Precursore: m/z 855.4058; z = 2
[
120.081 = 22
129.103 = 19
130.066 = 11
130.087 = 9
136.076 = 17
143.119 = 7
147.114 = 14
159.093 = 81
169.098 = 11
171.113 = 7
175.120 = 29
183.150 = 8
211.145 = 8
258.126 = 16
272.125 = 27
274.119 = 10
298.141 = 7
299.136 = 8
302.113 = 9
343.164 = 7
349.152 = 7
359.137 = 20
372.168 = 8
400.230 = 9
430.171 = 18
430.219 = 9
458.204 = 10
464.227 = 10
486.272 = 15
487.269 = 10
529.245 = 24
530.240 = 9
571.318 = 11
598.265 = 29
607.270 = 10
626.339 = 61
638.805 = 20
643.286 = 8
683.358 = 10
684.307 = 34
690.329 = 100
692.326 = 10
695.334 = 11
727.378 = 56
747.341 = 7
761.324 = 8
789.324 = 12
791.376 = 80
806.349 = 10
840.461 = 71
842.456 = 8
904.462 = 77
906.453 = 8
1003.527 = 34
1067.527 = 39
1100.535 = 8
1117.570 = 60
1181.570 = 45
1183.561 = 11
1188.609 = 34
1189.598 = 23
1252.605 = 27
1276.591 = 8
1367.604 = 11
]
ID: VGDWANYLTPEM[+15.9949]AAR (firm, 99%)
Share of listed intensity explained: 68%
Bonds covered: 9 of 14
Order not shown by the fragments: V1-D3, P10-E11, M12-A14
Peak annotations: a2 129.103, Y immonium 136.076, W immonium 159.093, y1 175.120, int. WA 258.126, b3 272.125, int. DW-CO 274.119, int. DW 302.113, int. ANY 349.152, int. GDW 359.137, int. WAN 372.168, y4-CH4SO 400.230, int. GDWA 430.171, b4 458.204, y4 464.227, b5 529.245, b6 643.286, y6 690.329, y7-CH4SO 727.378, b7-NH3 789.324, y7 791.376, b7 806.349, y8-CH4SO 840.461, y8 904.462, y9-CH4SO 1003.527, y9 1067.527, y10-CH4SO 1117.570, y10 1181.570, y11-CH4SO 1188.609, y11 1252.605

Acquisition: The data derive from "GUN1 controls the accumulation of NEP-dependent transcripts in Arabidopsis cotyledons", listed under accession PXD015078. This sample is of Arabidopsis thaliana origin. The sample: strain: Col-0; genotype: wild type; material: seedlings (cotyledons); treatment: lincomycin; time: 6 days after sowing; extract: soluble protein fraction. Proteolytic enzyme: trypsin. Mass spectrometer: Q Exactive.